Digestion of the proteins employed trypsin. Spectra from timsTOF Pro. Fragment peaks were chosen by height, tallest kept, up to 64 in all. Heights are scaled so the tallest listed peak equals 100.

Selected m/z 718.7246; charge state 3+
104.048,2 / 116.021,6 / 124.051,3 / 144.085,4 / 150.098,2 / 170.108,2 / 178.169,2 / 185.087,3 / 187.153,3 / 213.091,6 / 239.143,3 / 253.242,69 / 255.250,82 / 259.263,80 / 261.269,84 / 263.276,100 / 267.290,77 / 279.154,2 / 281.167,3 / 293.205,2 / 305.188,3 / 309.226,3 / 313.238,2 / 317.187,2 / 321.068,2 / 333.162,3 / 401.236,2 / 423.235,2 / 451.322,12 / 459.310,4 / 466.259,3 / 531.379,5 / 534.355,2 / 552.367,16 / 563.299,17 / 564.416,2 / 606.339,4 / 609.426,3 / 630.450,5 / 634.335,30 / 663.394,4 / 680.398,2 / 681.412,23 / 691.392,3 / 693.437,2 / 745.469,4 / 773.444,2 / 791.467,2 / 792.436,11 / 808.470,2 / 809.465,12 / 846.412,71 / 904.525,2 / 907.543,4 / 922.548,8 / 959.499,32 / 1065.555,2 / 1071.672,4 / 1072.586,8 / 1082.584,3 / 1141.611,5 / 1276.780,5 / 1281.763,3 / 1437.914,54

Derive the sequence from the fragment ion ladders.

The 3+ precursor ion, m/z 718.7246, has neutral mass 2153.152 Da.

y-ion ladder, read starting at the C-terminus, from H2O plus a proton (19.018):
y1 451.322: +432.304 = K(+304.21)
y2 552.367: +101.045 = T
y3 681.412: +129.045 = E
y4 809.465: +128.053 = Q
y5 922.548: +113.083 = L/I
y6 1082.584: +160.036 = C(+57.02)
Mass difference, last y ion to MH+: 1071.58 = an unassigned stretch

The b series goes from the N-terminus, and its starting value is a proton (1.007):
b2 563.299: +562.292 = maybe E + E, after taking off the terminal +304.21
b3 634.335: +71.036 = A
b5 846.412: +212.077 = perhaps D + P (order unknown)
b6 959.499: +113.087 = L/I
b7 1072.586: +113.087 = L/I

Partial sequence: <562.292>A<212.077>LLC[+57.0215]LQETK[+304.2071]. Leu and Ile weigh the same, so both are written L.

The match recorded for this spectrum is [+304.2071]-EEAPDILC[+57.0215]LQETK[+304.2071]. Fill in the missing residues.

[+304.2071]-EE weighs 562.292, for the gap of 562.292.
PD weighs 212.080, for the gap of 212.077.
Peptide mass: 2153.154 Da (calculated).

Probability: 99%
Ions assigned: y1+ (451.322); y2+ (552.367); y3+ (681.412); y4+ (809.465); y5+ (922.548); y6+ (1082.584); b2+ (563.299); b3+ (634.335); b5+ (846.412); b6+ (959.499); b7+ (1072.586); y2-H2O+ (534.355); y3-H2O+ (663.394); y4-H2O+ (791.467); y4-NH3+ (792.436); y6-NH3+ (1065.555); a3+ (606.339)